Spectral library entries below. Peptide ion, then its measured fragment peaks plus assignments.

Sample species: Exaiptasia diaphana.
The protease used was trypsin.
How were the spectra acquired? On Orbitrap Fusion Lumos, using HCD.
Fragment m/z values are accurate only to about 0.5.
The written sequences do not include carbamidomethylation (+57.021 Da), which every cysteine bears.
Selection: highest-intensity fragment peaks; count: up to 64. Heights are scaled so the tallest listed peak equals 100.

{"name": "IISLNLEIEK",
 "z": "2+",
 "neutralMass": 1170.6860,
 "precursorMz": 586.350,
 "mz": [120.17,129.13,130.14,136.05,143.16,147.12,157.09,159.06,173.15,175.20,183.18,185.13,187.10,191.17,197.18,199.18,200.17,201.17,215.19,219.19,227.21,228.19,229.17,233.17,234.15,240.11,242.18,243.18,244.11,245.10,258.18,262.11,276.22,314.26,315.22,356.27,357.18,389.35,390.31,400.35,429.38,473.27,518.48,540.38,541.39,557.39,558.27,568.40,569.29,577.43,648.61,670.35,712.75,713.63,715.42,745.48,746.43,858.53,907.50,945.54,946.53,1035.56,1058.67,1059.63],
 "relInt": [46,46,23,23,15,18,10,13,14,11,10,16,11,23,10,94,17,24,18,13,29,12,9,13,9,9,9,15,11,10,11,9,10,10,11,10,9,13,10,9,9,11,16,13,10,17,10,11,11,9,11,9,14,11,9,18,10,12,13,100,51,10,13,10],
 "ann": ["","y1-18","","","","y1","","","","","","","","","","a2","","","","","b2","","","","","","","","","","y2-18","","y2","b3","","","","y3","","","","y8^2","y4","","","","","","","prec-18^2","","","","","","y6","y6 13C","y7","","y8","y8 13C","","y9","y9 13C"]}
Confidence: near certain, 99%

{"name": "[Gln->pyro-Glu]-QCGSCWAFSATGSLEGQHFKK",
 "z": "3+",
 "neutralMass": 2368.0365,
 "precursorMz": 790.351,
 "mz": [120.08,129.15,130.08,133.12,136.09,147.11,159.14,175.10,181.05,230.16,244.15,258.11,272.15,275.24,276.21,329.18,359.24,398.25,414.29,415.30,416.22,418.23,478.26,558.32,559.31,565.69,616.64,651.89,657.39,671.42,672.41,688.64,695.62,696.53,744.47,745.50,746.53,755.77,761.28,763.52,769.16,770.17,773.44,781.21,782.24,786.44,792.46,804.74,805.61,858.44,873.51,897.71,898.61,899.60,977.78,986.58,1033.62,1069.72,1073.66,1130.67,1131.66,1182.86,1231.70,1232.75],
 "relInt": [69,100,50,31,31,34,48,28,30,30,53,30,62,31,28,66,30,49,32,41,53,31,29,41,41,39,52,42,36,35,29,58,54,36,54,33,28,29,32,30,100,37,35,32,44,28,29,71,29,28,40,62,30,38,36,33,31,63,33,59,31,48,44,34],
 "ann": ["Imm-F","y1-18","","","","y1","Imm-W","","","","a2","","b2","y2","","b3","","","","","b4","","","","y4","","y11^2","y12^2","","","","","y13^2","","y6","y6 13C","","","","","y14^2","","","","","","","y15^2","","","y7","y16^2","","","y17^2","y8","","","y9","y10","y10 13C","","y11","y11 13C"]}
Confidence: near certain, 99%

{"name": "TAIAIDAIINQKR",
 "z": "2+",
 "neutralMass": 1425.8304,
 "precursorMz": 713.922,
 "mz": [120.12,129.12,130.09,136.11,143.17,145.08,147.10,157.11,159.12,166.10,169.10,171.12,173.10,175.17,185.21,186.18,187.17,197.17,201.15,215.17,226.18,227.19,240.19,242.17,244.13,245.10,247.15,252.14,258.11,261.15,268.22,286.17,300.21,329.19,339.26,357.25,358.22,442.27,453.42,536.07,545.41,571.54,580.57,591.48,597.45,627.93,658.41,659.47,695.46,696.36,704.69,771.50,811.65,842.55,843.60,957.59,958.57,1015.65,1068.61,1069.57,1070.67,1071.70,1141.72,1142.71],
 "relInt": [24,52,19,25,19,16,17,21,12,16,23,13,48,31,30,23,13,14,14,14,13,18,14,16,16,17,13,13,13,15,14,54,15,13,14,42,15,13,13,19,21,25,17,12,12,18,34,14,14,16,21,26,13,47,19,100,40,12,26,14,56,25,59,42],
 "ann": ["","","","","","a2","","y1-18","","","","","b2","y1","","","","","","","","","","","","","","","","","b3-18","b3","","a4","b4-18","b4","b4 13C","a5","","y9^2","y4","y10^2","","","","y11^2","y5","y5 13C","","","","y6","","y7","y7 13C","y8","y8 13C","","","","y9","y9 13C","y10","y10 13C"]}
Confidence: near certain, 99%

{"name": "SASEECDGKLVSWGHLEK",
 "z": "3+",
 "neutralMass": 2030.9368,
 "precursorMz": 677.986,
 "mz": [120.15,129.15,130.17,131.18,136.10,143.15,147.08,159.12,167.07,175.16,193.12,199.19,200.21,201.14,215.20,216.20,217.10,228.13,276.21,288.27,289.21,290.20,468.41,520.35,534.21,535.09,541.48,548.37,556.41,576.75,583.32,590.52,602.45,614.51,620.10,645.45,646.48,657.42,659.45,660.43,668.66,669.74,726.38,743.57,756.70,765.17,769.38,820.66,829.59,837.50,856.50,857.52,858.57,874.49,891.52,892.63,893.71,937.64,938.62,955.51,1066.60,1068.64,1069.63,1081.56],
 "relInt": [28,92,31,84,59,26,31,63,23,40,22,22,30,33,35,26,30,26,21,51,38,22,25,24,21,53,22,21,25,22,36,25,23,40,28,25,26,24,27,44,100,25,24,24,22,36,37,22,39,21,72,37,21,41,25,24,23,88,28,34,28,48,21,49],
 "ann": ["","y1-18","","a2","","","y1","","","","","","","","","","","b3-18","y2","","","","","","","y9^2","","","","","y5","","","","","","","","","","","","","","","y13^2","y6","","y14^2","","y7","y7 13C","","","","","","y16^2","","y8","","y9","y9 13C",""]}
Confidence: near certain, 99%